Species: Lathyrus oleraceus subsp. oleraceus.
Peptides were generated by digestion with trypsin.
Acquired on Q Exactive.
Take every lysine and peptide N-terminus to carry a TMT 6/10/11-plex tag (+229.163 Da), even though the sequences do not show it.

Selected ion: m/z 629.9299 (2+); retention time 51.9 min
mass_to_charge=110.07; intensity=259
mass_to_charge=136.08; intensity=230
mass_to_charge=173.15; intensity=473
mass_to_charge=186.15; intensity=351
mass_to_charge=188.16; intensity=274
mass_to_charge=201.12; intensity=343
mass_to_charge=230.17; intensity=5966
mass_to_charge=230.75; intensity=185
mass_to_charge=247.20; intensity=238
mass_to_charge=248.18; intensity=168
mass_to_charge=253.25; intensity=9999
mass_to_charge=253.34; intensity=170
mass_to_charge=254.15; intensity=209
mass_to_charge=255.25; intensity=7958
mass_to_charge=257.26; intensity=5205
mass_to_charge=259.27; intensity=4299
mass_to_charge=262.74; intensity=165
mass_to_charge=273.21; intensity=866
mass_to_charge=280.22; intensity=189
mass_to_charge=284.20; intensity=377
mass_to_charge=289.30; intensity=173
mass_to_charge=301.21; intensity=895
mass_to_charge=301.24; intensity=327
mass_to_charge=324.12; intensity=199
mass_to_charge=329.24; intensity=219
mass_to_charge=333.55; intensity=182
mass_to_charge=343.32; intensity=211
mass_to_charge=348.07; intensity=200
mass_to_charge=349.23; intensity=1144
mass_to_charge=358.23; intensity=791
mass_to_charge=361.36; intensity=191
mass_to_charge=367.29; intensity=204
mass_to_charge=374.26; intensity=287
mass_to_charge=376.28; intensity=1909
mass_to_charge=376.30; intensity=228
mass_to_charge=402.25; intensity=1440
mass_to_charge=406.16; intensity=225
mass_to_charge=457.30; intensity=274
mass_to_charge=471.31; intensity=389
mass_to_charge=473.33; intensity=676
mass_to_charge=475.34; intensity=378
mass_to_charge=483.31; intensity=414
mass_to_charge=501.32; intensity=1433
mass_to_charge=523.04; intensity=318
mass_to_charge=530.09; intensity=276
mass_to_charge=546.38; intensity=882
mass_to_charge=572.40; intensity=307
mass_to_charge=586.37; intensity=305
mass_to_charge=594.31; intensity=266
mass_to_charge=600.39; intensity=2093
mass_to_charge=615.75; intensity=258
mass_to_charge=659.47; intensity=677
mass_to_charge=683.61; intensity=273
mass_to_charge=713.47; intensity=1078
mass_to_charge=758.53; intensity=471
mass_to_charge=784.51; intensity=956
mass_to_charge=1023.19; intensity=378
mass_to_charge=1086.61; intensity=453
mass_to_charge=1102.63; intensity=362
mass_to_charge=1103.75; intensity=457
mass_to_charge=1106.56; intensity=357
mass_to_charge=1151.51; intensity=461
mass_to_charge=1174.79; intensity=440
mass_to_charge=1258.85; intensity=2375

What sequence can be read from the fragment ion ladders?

Precursor m/z 629.9299 at 2+ works out to 1257.845 Da neutral mass.

Reading the y ions from the C-terminus, with water plus a proton (19.018) as the start:
y1 376.28: +357.26 = K(+229.16)
y2 475.34: +99.06 = V
y3 546.38: +71.04 = A
y4 659.47: +113.09 = L/I
y5 758.53: +99.06 = V
Step from the final y ion to the whole peptide (MH+): 500.32 = a gap that this step does not resolve

Reading from the N-terminal end, the b series starts at a proton (1.007):
b1 301.21: +300.20 = A with the terminal +229.16
b2 402.25: +101.04 = T
b3 501.32: +99.07 = V
b4 600.39: +99.07 = V
b5 713.47: +113.08 = L/I
b6 784.51: +71.04 = A
From: last b ion; to: whole peptide (MH+ - H2O); difference: 456.33 = maybe K(+229.16) + V; order not shown

ATVVIAVK, calculated mass 1257.843 Da, is the peptide that was matched. The ladders do not distinguish L from I.

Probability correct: 0.99
Annotation: whole tag (230.17); a1 (273.21); int VIA (284.20); b1 (301.21); a2 (374.26); y1 (376.28); b2 (402.25); y7-NH3++ (471.31); a3 (473.33); y2 (475.34); b3-H2O (483.31); b3 (501.32); y3 (546.38); a4 (572.40); b4 (600.39); y4 (659.47); b5 (713.47); y5 (758.53); b6 (784.51); prec (1258.85)